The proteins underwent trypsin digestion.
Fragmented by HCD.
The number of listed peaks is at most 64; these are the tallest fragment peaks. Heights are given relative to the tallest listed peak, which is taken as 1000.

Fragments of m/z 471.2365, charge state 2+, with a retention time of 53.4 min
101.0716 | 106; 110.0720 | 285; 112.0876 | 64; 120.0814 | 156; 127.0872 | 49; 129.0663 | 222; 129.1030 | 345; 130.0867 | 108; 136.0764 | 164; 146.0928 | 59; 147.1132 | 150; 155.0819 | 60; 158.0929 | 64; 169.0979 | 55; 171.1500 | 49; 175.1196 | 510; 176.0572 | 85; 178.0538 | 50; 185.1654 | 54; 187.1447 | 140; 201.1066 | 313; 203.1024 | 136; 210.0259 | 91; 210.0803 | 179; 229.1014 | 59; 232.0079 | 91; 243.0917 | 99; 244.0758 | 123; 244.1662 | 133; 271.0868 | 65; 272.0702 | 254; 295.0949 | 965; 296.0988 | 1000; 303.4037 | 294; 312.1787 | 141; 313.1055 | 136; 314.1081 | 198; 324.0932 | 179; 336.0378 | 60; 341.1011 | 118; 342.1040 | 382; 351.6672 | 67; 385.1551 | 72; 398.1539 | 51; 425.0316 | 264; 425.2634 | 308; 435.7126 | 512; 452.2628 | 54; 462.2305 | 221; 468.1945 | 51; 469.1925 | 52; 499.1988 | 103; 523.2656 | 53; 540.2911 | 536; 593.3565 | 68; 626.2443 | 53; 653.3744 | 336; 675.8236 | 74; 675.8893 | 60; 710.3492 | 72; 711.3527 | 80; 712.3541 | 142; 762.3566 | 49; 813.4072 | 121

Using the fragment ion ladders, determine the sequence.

The precursor at m/z 471.2365 with charge 2+ has a neutral mass of 940.458 Da.

y-ion ladder, read starting at the C-terminus, from H2O plus a proton (19.018):
y1 175.1196: +156.1018 = R
y2 312.1787: +137.0591 = H
y3 425.2634: +113.0847 = L/I
y4 540.2911: +115.0277 = D
y5 653.3744: +113.0833 = L/I
y6 813.4072: +160.0328 = C(+57.02)
MH+ exceeds the last y ion by 128.06, corresponding to Q

Assigned peptide QC[Carbamidomethyl]IDLHR, theoretical mass 940.455 Da. Telling L from I takes more than these masses.

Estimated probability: 0.99
Fragment matches: y1 (175.1196) | y2 (312.1787) | y3 (425.2634) | y4 (540.2911) | y5 (653.3744) | y6 (813.4072) | y1-17 (158.0929) | y4-17 (523.2656) | b2-18 (271.0868) | b2-17 (272.0702) | b3-17 (385.1551) | b4-18 (499.1988) | a1 (101.0716) | precursor-18^2 (462.2305) | imm H (110.0720) | imm R-17 (112.0876)